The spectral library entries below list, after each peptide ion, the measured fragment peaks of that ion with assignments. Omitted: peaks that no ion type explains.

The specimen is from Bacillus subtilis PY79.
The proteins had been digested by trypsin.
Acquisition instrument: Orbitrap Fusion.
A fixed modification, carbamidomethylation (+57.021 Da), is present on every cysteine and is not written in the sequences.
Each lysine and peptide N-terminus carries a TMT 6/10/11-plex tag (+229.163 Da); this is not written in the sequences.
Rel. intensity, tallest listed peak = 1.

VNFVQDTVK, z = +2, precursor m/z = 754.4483
120.081; 0.07 [immonium F]
230.171; 1.00 [intact tag]
301.245; 0.21 [a1]
329.240; 0.21 [b1]
376.277; 0.36 [y1]
415.288; 0.05 [a2]
443.283; 0.25 [b2]
475.346; 0.10 [y2]
562.357; 0.19 [a3]
576.394; 0.22 [y3]
590.352; 0.22 [b3]
689.421; 0.15 [b4]
691.421; 0.09 [y4]
817.479; 0.06 [b5]
819.480; 0.13 [y5]
932.507; 0.17 [b6]
1179.659; 0.06 [y8]
1180.662; 0.07 [y8 13C]
Est. probability: 99%

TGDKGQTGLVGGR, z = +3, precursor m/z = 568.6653
158.093; 0.03 [y1-NH3]
175.119; 0.04 [y1]
230.171; 0.15 [intact tag]
503.268; 0.10 [b3]
523.307; 0.03 [b6^2]
558.337; 0.04 [y6]
659.385; 0.02 [y7]
844.464; 0.04 [y9]
1146.654; 0.03 [b7]
1185.668; 0.03 [b8-H2O]
1201.724; 0.16 [y10]
1203.676; 0.18 [b8]
1288.765; 0.10 [a9]
1316.759; 0.15 [b9]
1373.773; 0.07 [y12]
1415.829; 0.03 [b10]
1703.983; 1.00 [p]
Est. probability: 99%

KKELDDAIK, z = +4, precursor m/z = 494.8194
230.170; 0.25 [intact tag]
376.276; 0.33 [y1]
489.361; 0.11 [y2]
560.399; 0.13 [y3]
675.426; 0.08 [y4]
1045.734; 0.07 [a3]
1073.731; 0.13 [b3]
1301.842; 0.33 [b5]
1416.868; 1.00 [b6]
1487.908; 0.19 [b7]
Est. probability: 99%

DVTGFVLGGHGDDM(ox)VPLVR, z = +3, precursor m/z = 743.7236
110.072; 0.58 [immonium H]
120.081; 0.23 [immonium F]
167.093; 0.10 [int(GH-CO)]
175.119; 0.22 [y1]
195.088; 0.11 [int(GH)]
230.171; 0.43 [intact tag]
345.198; 0.19 [b1]
444.267; 0.15 [b2]
467.299; 0.15 [y4-NH3]
484.325; 0.26 [y4]
545.315; 0.11 [b3]
602.336; 0.60 [b4]
666.431; 0.27 [y6-CH4SO]
721.410; 0.49 [a5]
749.405; 1.00 [b5]
781.458; 0.20 [y7-CH4SO]
820.478; 0.14 [a6]
848.473; 0.60 [b6]
896.484; 0.11 [y8-CH4SO]
953.507; 0.60 [y9-CH4SO]
961.557; 0.19 [b7]
1018.579; 0.15 [b8]
1075.599; 0.22 [b9]
1090.561; 0.16 [y10-CH4SO]
1204.608; 0.29 [y12-CH4SO]
1317.691; 0.08 [y13-CH4SO]
Est. probability: 99%

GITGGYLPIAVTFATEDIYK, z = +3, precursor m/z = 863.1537
120.081; 0.04 [immonium F]
136.076; 0.04 [immonium Y]
183.150; 0.11 [int(LP-CO)]
211.145; 0.08 [int(LP)]
221.129; 0.03 [int(TF-CO)]
230.171; 0.13 [intact tag]
249.124; 0.02 [int(TF)]
282.182; 0.13 [int(PIA)]
346.125; 0.02 [int(TED)]
376.277; 0.18 [y1]
400.277; 0.02 [b2]
473.330; 0.06 [a3]
501.326; 0.03 [b3]
539.341; 0.27 [y2]
615.368; 0.14 [b5]
652.425; 0.12 [y3]
750.437; 0.15 [a6]
767.452; 0.10 [y4]
778.432; 0.58 [b6]
891.516; 1.00 [b7]
896.495; 0.07 [y5]
988.573; 0.15 [b8]
997.542; 0.12 [y6]
1050.571; 0.02 [y7-H2O]
1068.580; 0.08 [y7]
1073.656; 0.03 [a9]
1101.653; 0.13 [b9]
1172.690; 0.10 [b10]
1215.646; 0.03 [y8]
1316.694; 0.03 [y9]
Est. probability: 99%

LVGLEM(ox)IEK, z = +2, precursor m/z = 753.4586
230.171; 1.00 [intact tag]
315.260; 0.24 [a1]
343.255; 0.34 [b1]
376.277; 0.43 [y1]
414.329; 0.07 [a2]
442.324; 0.18 [b2]
499.346; 0.17 [b3]
505.320; 0.12 [y2]
584.436; 0.07 [a4]
612.430; 0.14 [b4]
618.404; 0.08 [y3]
701.442; 0.16 [y4-CH4SO]
713.478; 0.08 [a5]
741.474; 0.22 [b5]
824.511; 0.12 [b6-CH4SO]
830.485; 0.12 [y5-CH4SO]
937.596; 0.06 [b7-CH4SO]
1000.590; 0.23 [y7-CH4SO]
1066.636; 0.07 [b8-CH4SO]
1099.659; 0.17 [y8-CH4SO]
Est. probability: 90%